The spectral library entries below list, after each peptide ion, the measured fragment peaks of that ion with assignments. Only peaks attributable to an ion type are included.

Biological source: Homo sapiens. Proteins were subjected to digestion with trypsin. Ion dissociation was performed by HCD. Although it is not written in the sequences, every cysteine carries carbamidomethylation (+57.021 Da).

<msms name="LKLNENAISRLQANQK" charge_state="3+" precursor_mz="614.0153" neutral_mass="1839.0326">
<mass_to_charge>129.102 130.086 147.112 224.174 225.159 226.081 228.134 242.149 242.185 244.092 257.159 258.143 337.257 355.269 357.174 389.212 429.171 460.249 564.824 576.320 576.655 621.845 686.362 734.878 743.388 783.431 791.422 799.931 863.979 864.474 1057.599 1128.635 1242.686</mass_to_charge>
<intensity>1.000 0.073 0.077 0.038 0.042 0.046 0.042 0.080 0.152 0.057 0.043 0.073 0.037 0.090 0.031 0.054 0.044 0.115 0.029 0.107 0.137 0.094 0.042 0.055 0.235 0.073 0.093 0.498 0.033 0.050 0.052 0.036 0.030</intensity>
<ion>"y(1)-H2O" "y(1)-NH3" "y(1)" "b(2)-H2O" "b(2)-NH3" "int(NE-H2O)" "int(LN)" "int(LQ)" "b(2)" "int(NE)" "y(2)-H2O" "y(2)-NH3" "b(3)-H2O" "b(3)" "int(LNE)" "y(3)" "int(NENA)" "y(4)" "y(10)++" "y(15)+++" "y(15)+++ 13C" "y(11)++" "y(12)++" "y(13)-NH3++" "y(13)++" "b(7)" "y(14)-NH3++" "y(14)++" "y(15)++" "y(15)++ 13C" "y(9)" "y(10)" "y(11)"</ion>
</msms>
How sure: almost certain, 99%